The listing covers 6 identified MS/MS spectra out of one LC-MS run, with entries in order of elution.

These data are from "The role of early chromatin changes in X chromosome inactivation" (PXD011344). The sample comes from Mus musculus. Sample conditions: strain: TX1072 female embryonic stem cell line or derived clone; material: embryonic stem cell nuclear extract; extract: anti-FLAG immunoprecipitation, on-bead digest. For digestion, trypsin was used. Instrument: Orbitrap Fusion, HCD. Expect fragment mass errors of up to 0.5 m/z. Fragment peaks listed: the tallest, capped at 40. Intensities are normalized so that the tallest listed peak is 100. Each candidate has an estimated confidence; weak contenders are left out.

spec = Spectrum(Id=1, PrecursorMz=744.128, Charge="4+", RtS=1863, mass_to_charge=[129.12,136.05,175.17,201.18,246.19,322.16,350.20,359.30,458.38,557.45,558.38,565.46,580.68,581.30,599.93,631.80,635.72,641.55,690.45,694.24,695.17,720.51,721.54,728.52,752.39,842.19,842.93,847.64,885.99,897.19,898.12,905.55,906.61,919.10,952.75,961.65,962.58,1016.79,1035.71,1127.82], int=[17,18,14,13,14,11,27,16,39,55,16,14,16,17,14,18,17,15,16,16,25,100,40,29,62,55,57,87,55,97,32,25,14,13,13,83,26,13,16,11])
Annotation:
175.17	y1+
246.19	y2+
359.30	y3+
458.38	y4+
557.45	y5+
720.51	y6+
905.55	y8+
847.64	b15++
565.46	b15+++
897.19	b16++
961.65	b17++
690.45	b18+++
728.52	b19+++
1127.82	b20++
752.39	b20+++
952.75	b17-H2O++
136.05	immonium Y
558.38	y5+ iso1
721.54	y6+ iso1
906.61	y8+ iso1
Shortlist:
1. KSEHHLYKPQASSAEVEM[Oxidation]NAYVVLAR, 90%

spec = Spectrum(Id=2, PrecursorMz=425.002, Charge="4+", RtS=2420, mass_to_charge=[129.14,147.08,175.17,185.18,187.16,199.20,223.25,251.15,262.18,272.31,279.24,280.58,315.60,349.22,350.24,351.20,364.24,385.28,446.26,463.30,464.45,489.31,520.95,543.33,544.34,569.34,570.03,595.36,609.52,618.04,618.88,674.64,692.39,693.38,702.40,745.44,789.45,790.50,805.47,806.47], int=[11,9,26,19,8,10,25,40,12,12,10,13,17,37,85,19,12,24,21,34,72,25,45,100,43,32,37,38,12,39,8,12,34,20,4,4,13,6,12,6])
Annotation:
175.17	y1+
262.18	y2+
349.22	y3+
446.26	y4+
543.33	y5+
464.45	y8++
520.95	y9++
569.34	y10++
618.04	y11++
674.64	y12++
350.24	b3+
463.30	b4+
185.18	a2+
272.31	y5++ or y7+++
351.20	b3+ iso1
544.34	y5+ iso1
Shortlist:
1. VIHLPPLIRDPPSSR, 99%
Protein: Immunoglobulin-like domain-containing receptor 1 (Ildr1, Q8CBR1)
Organism: Mus musculus

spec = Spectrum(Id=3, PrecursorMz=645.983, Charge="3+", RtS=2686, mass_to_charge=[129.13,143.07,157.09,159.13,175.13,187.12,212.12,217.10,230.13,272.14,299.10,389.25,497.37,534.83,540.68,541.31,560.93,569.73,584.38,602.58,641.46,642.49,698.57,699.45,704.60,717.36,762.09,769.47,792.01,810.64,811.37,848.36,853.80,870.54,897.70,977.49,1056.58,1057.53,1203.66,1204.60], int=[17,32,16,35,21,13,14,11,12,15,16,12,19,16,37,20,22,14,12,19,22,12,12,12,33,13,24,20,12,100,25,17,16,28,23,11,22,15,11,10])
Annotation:
175.13	y1+
272.14	y2+
497.37	y4+
584.38	y5+
641.46	y6+
769.47	y7+
870.54	y8+
1056.58	y9+
1203.66	y10+
602.58	y10++
704.60	y12++
762.09	y13++
810.64	y14++
540.68	y14+++
853.80	y15++
569.73	y15+++
897.70	y16++
143.07	b2+
230.13	b3+
157.09	y1-H2O+
212.12	b3-H2O+
299.10	b4-H2O+
159.13	immonium W
642.49	y6+ iso1
1057.53	y9+ iso1
1204.60	y10+ iso1
Shortlist:
1. AASSPDGFFWTQGSPKPR, 99%
Protein: Inactive tyrosine-protein kinase PRAG1 (Prag1, Q571I4)
Organism: Mus musculus

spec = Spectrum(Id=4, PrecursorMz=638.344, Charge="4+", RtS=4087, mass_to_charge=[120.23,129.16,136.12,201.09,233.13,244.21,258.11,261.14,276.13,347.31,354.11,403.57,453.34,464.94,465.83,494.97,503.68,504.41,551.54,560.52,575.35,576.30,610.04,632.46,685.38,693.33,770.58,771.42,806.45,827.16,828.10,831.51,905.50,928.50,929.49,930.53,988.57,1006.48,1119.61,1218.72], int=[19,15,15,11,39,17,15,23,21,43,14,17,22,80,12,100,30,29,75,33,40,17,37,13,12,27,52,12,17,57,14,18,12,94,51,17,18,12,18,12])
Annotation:
244.21	y2+
575.35	y5+
831.51	y8+
928.50	y9+
464.94	y9++
233.13	b4++
693.33	b6+
347.31	b6++
806.45	b7+
905.50	b8+
453.34	b8++
1006.48	b9+
503.68	b9++
1119.61	b10+
560.52	b10++
1218.72	b11+
610.04	b11++
685.38	y6-H2O+
276.13	b2-H2O+
129.16	a1+ or y1-H2O+
988.57	b18++ or b9-H2O+
120.23	immonium F
576.30	y5+ iso1
Shortlist:
1. RHIGNDIVTIVFQEPGAQPFSPK, 99%
Protein: Signal-induced proliferation-associated 1-like protein 1 (Sipa1l1, Q8C0T5)
Organism: Mus musculus

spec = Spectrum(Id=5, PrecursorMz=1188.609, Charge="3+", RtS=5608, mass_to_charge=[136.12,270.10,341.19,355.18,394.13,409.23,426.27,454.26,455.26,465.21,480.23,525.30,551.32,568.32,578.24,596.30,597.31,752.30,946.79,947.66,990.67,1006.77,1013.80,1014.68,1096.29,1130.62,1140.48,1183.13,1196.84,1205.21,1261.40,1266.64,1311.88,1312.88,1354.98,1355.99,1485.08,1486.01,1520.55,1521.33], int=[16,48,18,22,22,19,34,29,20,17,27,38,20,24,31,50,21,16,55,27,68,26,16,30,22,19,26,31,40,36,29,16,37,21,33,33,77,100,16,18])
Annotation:
946.79	y15++
1096.29	y18++
1196.84	y20++
1354.98	y23++
1485.08	y25++
990.67	y25+++
1520.55	y26++
270.10	b3+
454.26	b5+
525.30	b6+
596.30	b7+
1130.62	y19-H2O++
578.24	b7-H2O+
1014.68	b20-H2O++
355.18	a4+
568.32	a7+
136.12	immonium Y
597.31	b7+ iso1
Shortlist:
1. GPDLAAAPYSTQNSSVLPLYENTFQELQVVRR, 90%
Protein: Protein ITPRID2 (Itprid2, Q922B9)
Organism: Mus musculus

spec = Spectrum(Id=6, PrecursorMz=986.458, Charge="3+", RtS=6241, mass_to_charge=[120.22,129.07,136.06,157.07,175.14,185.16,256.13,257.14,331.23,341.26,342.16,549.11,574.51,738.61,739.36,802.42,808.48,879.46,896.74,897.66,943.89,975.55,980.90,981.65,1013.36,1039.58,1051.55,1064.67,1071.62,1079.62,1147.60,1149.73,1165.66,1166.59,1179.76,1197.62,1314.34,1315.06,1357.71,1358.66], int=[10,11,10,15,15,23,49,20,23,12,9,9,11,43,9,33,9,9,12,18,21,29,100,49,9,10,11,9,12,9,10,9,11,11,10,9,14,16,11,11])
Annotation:
175.14	y1+
331.23	y2+
738.61	y12++
896.74	y15++
808.48	b6+
1165.66	b9+
1314.34	b22++
157.07	y1-H2O+
1079.62	y9-NH3+
1147.60	b9-H2O+
1039.58	b17-H2O++
549.11	y4+ or y9++
980.90	precursor-H2O+++
120.22	immonium F
Shortlist:
1. ERDLFFELDAMDHLESFIAECDRR, 90%
Protein: Putative RNA-binding protein Luc7-like 1 (Luc7l, Q9CYI4)
Organism: Mus musculus